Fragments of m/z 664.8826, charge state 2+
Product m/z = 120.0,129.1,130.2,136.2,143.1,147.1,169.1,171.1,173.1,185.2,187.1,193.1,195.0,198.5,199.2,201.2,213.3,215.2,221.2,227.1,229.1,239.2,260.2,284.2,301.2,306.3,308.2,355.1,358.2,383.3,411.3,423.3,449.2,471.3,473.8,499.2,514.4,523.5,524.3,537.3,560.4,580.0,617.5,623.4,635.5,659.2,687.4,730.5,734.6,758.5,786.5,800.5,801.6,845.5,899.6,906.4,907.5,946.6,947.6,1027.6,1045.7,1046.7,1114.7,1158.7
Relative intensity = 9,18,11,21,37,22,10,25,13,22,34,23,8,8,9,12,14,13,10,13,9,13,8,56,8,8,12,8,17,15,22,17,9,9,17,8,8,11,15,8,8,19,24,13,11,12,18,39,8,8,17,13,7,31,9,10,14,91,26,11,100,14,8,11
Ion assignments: y1 +K = 147.1; y2 +I = 260.2; y3 +Y = 423.3; y4 +H = 560.4; y5 +G = 617.5; y6 +L = 730.5; y7 +D = 845.5; y8 +T = 946.6; y8 2+ = 473.8; y9 +V = 1045.7; y9 2+ = 523.5; y10 +I = 1158.7; y10 2+ = 580.0; b2 +GL = 171.1; b3 +I = 284.2; b4 +V = 383.3; y1-H2O = 129.1; y9-H2O = 1027.6; y9-H2O 2+ = 514.4; a2 = 143.1; imm Y = 136.2; y8 13C = 947.6; y9 13C = 1046.7
Best match: GLIVTDLGHYIK (confidence 0.99)
Modified residues: none; Molecular formula: C62H101N15O17; Cleavages seen: 10 of 11; Protein match: ATP synthase subunit beta (atpD, P57124); Location: 66-77

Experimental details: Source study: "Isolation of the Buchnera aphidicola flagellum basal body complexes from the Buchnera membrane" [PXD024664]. Sample source (organism): Buchnera aphidicola str. APS (Acyrthosiphon pisum). Conditions of this sample: strain: APS (symbiont of Acyrthosiphon pisum); material: Buchnera cells isolated from pea aphids; host: Acyrthosiphon pisum line LSR1, 4th instar. The proteins had been digested by trypsin. Data were collected on Orbitrap Fusion. Fragment tolerance: 0.5 m/z.